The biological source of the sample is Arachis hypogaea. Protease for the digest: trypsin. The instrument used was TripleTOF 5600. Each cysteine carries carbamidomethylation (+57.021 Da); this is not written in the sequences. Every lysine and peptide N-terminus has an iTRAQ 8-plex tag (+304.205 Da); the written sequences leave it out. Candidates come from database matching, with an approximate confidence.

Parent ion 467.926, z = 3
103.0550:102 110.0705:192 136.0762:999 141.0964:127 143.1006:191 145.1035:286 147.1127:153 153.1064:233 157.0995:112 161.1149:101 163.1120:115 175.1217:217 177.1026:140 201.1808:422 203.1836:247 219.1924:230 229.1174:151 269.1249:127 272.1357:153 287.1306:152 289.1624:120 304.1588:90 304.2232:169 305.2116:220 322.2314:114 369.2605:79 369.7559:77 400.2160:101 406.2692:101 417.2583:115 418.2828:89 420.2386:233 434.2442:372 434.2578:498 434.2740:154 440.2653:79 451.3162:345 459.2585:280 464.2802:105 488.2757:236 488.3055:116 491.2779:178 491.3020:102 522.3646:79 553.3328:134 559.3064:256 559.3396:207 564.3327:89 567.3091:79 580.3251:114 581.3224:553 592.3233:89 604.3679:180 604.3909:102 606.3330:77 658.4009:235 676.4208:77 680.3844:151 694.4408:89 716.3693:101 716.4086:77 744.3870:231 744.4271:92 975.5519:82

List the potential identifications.
EFYVAAIER
Match confidence: near certain

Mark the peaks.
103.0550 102 ?
110.0705 192 ?
136.0762 999 immonium Y
141.0964 127 ?
143.1006 191 ?
145.1035 286 ?
147.1127 153 ?
153.1064 233 ?
157.0995 112 ?
161.1149 101 ?
163.1120 115 ?
175.1217 217 y1+
177.1026 140 ?
201.1808 422 ?
203.1836 247 ?
219.1924 230 ?
229.1174 151 ?
269.1249 127 ?
272.1357 153 ?
287.1306 152 y2-NH3+
289.1624 120 ?
304.1588 90 y2+
304.2232 169 ?
305.2116 220 whole tag
322.2314 114 ?
369.2605 79 ?
369.7559 77 ?
400.2160 101 y3-NH3+
406.2692 101 a1+
417.2583 115 y3+
418.2828 89 ?
420.2386 233 ?
434.2442 372 ?
434.2578 498 b1+
434.2740 154 ?
440.2653 79 ?
451.3162 345 ?
459.2585 280 ?
464.2802 105 ?
488.2757 236 y4+
488.3055 116 ?
491.2779 178 ?
491.3020 102 ?
522.3646 79 ?
553.3328 134 a2+
559.3064 256 y5+
559.3396 207 ?
564.3327 89 ?
567.3091 79 ?
580.3251 114 ?
581.3224 553 b2+
592.3233 89 ?
604.3679 180 ?
604.3909 102 ?
606.3330 77 ?
658.4009 235 y6+
676.4208 77 ?
680.3844 151 ?
694.4408 89 ?
716.3693 101 ?
716.4086 77 a3+
744.3870 231 b3+
744.4271 92 ?
975.5519 82 ?